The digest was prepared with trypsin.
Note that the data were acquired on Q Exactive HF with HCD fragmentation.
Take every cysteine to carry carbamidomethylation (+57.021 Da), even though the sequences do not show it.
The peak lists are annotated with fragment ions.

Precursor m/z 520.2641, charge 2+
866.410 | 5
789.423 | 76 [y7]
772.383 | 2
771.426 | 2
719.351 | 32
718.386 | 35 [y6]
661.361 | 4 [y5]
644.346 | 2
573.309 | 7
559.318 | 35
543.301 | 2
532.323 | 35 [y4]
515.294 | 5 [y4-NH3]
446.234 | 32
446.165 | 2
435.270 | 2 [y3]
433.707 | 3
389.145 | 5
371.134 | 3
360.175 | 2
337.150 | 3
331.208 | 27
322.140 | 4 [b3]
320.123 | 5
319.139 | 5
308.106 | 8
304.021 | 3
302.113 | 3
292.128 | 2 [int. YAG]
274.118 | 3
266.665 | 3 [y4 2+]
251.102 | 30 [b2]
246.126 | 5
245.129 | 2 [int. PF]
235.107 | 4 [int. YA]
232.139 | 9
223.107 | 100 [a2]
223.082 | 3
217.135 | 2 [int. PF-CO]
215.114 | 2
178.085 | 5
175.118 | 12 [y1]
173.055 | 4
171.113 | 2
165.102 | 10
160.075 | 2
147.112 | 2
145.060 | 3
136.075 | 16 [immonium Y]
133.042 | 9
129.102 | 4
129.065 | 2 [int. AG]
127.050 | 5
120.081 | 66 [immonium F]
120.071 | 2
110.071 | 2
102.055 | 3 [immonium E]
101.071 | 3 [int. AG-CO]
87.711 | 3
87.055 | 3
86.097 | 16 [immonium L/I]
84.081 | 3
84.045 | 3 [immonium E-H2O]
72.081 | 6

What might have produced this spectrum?
  SYAGEPFLR (prob. 99%)

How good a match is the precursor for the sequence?
The m/z calculates to 520.2640, so the error is +0.2 ppm.

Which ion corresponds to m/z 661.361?
The peak at m/z 661.361 comes from y5, that is, the last 5 residues (EPFLR), charge 1+.